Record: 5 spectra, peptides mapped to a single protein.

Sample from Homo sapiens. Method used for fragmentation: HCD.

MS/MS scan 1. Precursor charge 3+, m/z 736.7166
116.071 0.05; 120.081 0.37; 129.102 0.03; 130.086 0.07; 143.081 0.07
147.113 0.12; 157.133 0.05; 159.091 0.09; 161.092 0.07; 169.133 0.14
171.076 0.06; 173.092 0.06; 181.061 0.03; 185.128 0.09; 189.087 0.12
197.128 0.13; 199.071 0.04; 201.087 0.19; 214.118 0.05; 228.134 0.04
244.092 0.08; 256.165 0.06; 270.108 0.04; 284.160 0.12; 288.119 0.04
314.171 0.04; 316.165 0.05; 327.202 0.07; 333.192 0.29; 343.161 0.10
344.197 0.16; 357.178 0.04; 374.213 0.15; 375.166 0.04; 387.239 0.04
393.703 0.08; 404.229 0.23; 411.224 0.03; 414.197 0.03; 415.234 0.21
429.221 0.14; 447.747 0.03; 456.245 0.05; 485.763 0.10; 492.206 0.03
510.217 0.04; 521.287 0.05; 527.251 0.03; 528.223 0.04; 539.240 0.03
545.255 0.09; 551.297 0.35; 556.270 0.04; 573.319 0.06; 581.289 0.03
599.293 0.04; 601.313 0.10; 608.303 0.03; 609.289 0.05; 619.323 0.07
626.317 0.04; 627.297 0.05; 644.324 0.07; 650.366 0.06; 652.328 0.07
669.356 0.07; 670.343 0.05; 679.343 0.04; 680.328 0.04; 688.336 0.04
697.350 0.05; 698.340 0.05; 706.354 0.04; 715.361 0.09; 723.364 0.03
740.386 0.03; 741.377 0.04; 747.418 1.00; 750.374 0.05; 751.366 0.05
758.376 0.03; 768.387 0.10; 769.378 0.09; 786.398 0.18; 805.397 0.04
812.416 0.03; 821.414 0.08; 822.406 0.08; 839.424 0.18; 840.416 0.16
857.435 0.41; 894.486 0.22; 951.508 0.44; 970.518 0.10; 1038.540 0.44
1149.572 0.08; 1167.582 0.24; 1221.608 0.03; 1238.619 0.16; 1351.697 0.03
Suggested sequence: STLNEVAAALAESGFPVFAWK, 0.99
What each peak is:
y1 +K	147.11
y2 +W	333.19
y3 +A	404.23
y4 +F	551.30
y5 +V	650.37
y6 +P	747.42
y6 2+	374.21
y7 +F	894.49
y7 2+	447.75
y8 +G	951.51
y9 +S	1038.54
y10 +E	1167.58
y11 +A	1238.62
y12 +L	1351.70
b2 +ST	189.09
b5 +LNE	545.26
b6 +V	644.32
b7 +A	715.36
b8 +A	786.40
b9 +A	857.44
b10 +L	970.52
y1-H2O	129.10
y1-NH3	130.09
y2-NH3	316.17
y10-H2O	1149.57
b2-H2O	171.08
b3-H2O	284.16
b6-H2O	626.32
b6-NH3	627.30
b7-H2O	697.35
b7-NH3	698.34
b8-H2O	768.39
b8-NH3	769.38
b9-H2O	839.42
b9-NH3	840.42
a2	161.09
int. AA	143.08
int. AL-CO	157.13
int. PV-CO	169.13
int. AE-CO	173.09
int. AL	185.13
int. PV	197.13
int. AE	201.09
int. AAA	214.12
int. LN	228.13
int. NE	244.09
int. AAL	256.17
int. AES-H2O	270.11
int. AES	288.12
int. LAE	314.17
int. AAAL	327.20
int. NEV	343.16
int. FPV	344.20
int. LNE	357.18
int. NEVA	414.20
int. PVFA	415.23
int. LNEV	456.25
int. PVFAW	601.31
F immonium	120.08
W immonium	159.09

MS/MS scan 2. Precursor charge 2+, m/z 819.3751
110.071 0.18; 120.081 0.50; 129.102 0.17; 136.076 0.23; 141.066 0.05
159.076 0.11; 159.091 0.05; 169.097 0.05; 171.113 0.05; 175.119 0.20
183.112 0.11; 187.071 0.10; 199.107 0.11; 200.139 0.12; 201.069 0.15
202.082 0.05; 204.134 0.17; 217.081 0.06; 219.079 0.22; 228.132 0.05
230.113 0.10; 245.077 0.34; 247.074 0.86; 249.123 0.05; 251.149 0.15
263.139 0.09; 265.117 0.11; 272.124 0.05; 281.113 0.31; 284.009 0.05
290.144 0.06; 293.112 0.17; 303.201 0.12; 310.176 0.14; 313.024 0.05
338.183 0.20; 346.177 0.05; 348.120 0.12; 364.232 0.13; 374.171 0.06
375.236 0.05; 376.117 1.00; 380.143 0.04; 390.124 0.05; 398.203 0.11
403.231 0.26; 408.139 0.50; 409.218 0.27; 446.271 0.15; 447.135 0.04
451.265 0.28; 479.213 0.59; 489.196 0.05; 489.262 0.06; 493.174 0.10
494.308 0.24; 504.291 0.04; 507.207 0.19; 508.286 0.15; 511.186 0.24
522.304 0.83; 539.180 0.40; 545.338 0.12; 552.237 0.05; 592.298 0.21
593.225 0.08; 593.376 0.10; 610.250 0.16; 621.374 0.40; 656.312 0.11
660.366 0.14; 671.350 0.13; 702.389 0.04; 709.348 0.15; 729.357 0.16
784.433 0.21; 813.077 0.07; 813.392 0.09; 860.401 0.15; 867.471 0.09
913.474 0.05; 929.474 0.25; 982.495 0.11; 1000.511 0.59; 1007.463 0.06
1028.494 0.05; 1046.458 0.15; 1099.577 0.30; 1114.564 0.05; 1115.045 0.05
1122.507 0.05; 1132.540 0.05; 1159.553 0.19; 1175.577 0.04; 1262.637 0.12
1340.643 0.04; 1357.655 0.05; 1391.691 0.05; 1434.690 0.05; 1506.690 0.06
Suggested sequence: MDEYVASLHLPTFD, 0.90
What each peak is:
y2 +FD	281.11
y4 +PT	479.21
y5 +L	592.30
y6 +H	729.36
y8 +SL	929.47
y9 +A	1000.51
y10 +V	1099.58
y11 +Y	1262.64
y12 +E	1391.69
b2 +MD	247.07
b3 +E	376.12
b4 +Y	539.18
b9	1046.46
b10 +L	1159.55
b12 +PT	1357.66
y9-H2O	982.50
a2	219.08
a3	348.12
a4	511.19
int. AS-H2O	141.07
int. AS	159.08
int. VA	171.11
int. PT	199.11
int. DE-CO	217.08
int. DE	245.08
int. TF	249.12
int. LH	251.15
int. YV	263.14
int. EY-CO	265.12
int. EY	293.11
int. SLH	338.18
int. PTF	346.18
int. LHL	364.23
int. DEY	408.14
int. ASLH	409.22
int. SLHL	451.27
int. DEYV	507.21
H immonium	110.07
F immonium	120.08
Y immonium	136.08

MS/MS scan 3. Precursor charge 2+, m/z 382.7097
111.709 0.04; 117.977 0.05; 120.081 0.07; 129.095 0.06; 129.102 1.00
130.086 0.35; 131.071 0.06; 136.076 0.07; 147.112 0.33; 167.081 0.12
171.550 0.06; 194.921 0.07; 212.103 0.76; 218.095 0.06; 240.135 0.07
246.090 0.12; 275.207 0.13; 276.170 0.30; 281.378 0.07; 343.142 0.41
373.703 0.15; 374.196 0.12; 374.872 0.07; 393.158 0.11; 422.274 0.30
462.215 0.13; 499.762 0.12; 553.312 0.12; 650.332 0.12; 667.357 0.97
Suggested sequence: PNMFKK, 0.99
What each peak is:
y1 +K	147.11
y2 +K	275.21
y3 +F	422.27
y4 +M	553.31
y5 +N	667.36
b2 +PN	212.10
b3 +M	343.14
y1-H2O	129.10
y1-NH3	130.09
y5-NH3	650.33
p-H2O 2+	373.70
p-NH3 2+	374.20
int. NM-CO	218.10
int. NM	246.09
int. FK	276.17
int. NMF	393.16
F immonium	120.08

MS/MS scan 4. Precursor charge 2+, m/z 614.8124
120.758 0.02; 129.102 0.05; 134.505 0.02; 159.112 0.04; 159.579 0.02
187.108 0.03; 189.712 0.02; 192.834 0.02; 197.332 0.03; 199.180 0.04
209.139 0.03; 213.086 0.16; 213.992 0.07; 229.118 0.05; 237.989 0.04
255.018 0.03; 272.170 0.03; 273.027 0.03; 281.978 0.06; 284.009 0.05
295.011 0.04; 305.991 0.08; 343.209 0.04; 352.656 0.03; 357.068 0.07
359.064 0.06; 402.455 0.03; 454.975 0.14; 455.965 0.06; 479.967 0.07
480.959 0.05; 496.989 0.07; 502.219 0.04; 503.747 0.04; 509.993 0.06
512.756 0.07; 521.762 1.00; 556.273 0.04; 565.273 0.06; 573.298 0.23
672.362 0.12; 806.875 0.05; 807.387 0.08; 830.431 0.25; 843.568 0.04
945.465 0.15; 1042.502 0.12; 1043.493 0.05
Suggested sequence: VSPDGTVTEAPR, 0.99
What each peak is:
y2 +PR	272.17
y3 +A	343.21
y5 +TE	573.30
y6 +V	672.36
y8 +GT	830.43
y9 +D	945.47
y10 +P	1042.50
y10 2+	521.76
y11 2+ +S	565.27
b2 +VS	187.11
y5-NH3	556.27
y10-H2O 2+	512.76
a2	159.11
int. PD	213.09

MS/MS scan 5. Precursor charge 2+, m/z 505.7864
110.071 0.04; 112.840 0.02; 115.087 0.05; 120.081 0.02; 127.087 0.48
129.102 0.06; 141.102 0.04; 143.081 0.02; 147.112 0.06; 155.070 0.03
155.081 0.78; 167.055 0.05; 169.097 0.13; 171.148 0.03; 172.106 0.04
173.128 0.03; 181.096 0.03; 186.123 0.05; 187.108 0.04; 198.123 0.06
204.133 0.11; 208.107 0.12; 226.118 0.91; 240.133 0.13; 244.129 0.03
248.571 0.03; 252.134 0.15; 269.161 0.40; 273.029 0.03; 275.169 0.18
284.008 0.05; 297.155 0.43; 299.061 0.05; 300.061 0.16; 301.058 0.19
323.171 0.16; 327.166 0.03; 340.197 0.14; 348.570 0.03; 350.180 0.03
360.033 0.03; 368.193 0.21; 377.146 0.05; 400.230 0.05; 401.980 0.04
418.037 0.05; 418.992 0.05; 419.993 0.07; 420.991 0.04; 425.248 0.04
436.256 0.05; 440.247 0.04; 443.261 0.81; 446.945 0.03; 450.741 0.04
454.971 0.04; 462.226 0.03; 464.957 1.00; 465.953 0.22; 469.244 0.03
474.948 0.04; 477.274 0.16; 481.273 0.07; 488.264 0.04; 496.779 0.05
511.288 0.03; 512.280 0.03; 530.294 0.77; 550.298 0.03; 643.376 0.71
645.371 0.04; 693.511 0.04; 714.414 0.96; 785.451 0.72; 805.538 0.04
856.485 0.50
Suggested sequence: GPAAALSPAAGK, 0.99
What each peak is:
y1 +K	147.11
y2 +G	204.13
y3 +A	275.17
y5 +PA	443.26
y6 +S	530.29
y7 +L	643.38
y8 +A	714.41
y9 +A	785.45
y10 +A	856.49
y11 2+ +P	477.27
b2 +GP	155.08
b3 +A	226.12
b4 +A	297.16
b5 +A	368.19
b6 +L	481.27
y1-H2O	129.10
y2-H2O	186.12
y2-NH3	187.11
y6-H2O	512.28
b3-H2O	208.11
b5-H2O	350.18
b7-H2O	550.30
a2	127.09
a3	198.12
a4	269.16
a5	340.20
p-H2O 2+	496.78
int. AA-CO	115.09
int. PA-CO	141.10
int. AA	143.08
int. PA	169.10
int. PAA	240.13
int. SPAA	327.17
int. PAAALS	511.29

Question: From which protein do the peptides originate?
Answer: Adenosylhomocysteinase 3 (AHCYL2, Q96HN2).

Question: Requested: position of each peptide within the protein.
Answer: GPAAALSPAAGK (68-79), VSPDGTVTEAPR (106-117), STLNEVAAALAESGFPVFAWK (262-282), PNMFKK (323-328), MDEYVASLHLPTFD (569-582).

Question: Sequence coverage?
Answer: They cover 65 of 611 residues (11%).